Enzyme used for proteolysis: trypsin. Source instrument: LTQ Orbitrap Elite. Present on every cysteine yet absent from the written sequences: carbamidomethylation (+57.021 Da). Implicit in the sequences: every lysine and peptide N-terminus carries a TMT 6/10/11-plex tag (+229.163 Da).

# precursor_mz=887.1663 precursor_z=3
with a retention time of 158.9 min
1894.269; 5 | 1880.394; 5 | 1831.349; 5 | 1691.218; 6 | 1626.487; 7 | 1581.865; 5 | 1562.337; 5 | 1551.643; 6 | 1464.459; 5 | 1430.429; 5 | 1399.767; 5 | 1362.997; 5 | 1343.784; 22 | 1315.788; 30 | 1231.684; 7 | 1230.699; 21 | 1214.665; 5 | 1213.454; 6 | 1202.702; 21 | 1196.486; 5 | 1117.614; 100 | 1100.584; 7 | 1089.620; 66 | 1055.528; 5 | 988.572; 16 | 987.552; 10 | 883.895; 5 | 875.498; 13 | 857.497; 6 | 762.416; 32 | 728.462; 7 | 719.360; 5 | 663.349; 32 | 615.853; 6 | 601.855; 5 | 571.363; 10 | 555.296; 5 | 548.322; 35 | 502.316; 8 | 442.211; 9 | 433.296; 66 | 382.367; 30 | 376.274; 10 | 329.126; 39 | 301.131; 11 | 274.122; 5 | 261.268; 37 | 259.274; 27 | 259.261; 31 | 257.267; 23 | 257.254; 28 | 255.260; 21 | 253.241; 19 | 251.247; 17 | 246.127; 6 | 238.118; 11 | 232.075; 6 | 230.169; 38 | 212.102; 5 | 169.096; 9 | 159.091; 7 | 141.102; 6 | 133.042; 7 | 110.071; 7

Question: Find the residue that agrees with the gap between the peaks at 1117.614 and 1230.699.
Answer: A difference of 113.085 is observed; it matches leucine or isoleucine (L/I), residue mass 113.084.

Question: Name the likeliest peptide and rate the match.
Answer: {"RVFLENEIIPACIIVDN(deam)GK": "very strong, 99%"}

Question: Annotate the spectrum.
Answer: 133.042 imm(C(cam)) | 230.169 cleaved tag | 329.126 internal PAC | 376.274 y1 | 433.296 y2 | 442.211 internal IPAC | 548.322 y3 | 555.296 internal PACII | 615.853 b8++ | 663.349 y4 | 728.462 b4-NH3 | 762.416 y5 | 857.497 b5-NH3 | 875.498 y6 | 988.572 b6 | 1089.620 a7 | 1100.584 b7-NH3 | 1117.614 b7 | 1202.702 a8 | 1230.699 b8 | 1315.788 a9 | 1343.784 b9

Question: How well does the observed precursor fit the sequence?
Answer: Error in ppm: -1.9 (calculated m/z 887.1680).

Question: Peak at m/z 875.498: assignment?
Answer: m/z 875.498 is due to y6, that is, the last 6 residues (IVDNGK), charge 1+.

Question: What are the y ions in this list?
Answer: y1, y2, y3, y4, y5 and y6.

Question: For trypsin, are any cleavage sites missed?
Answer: Cleavage did not occur after R1; the total is 1.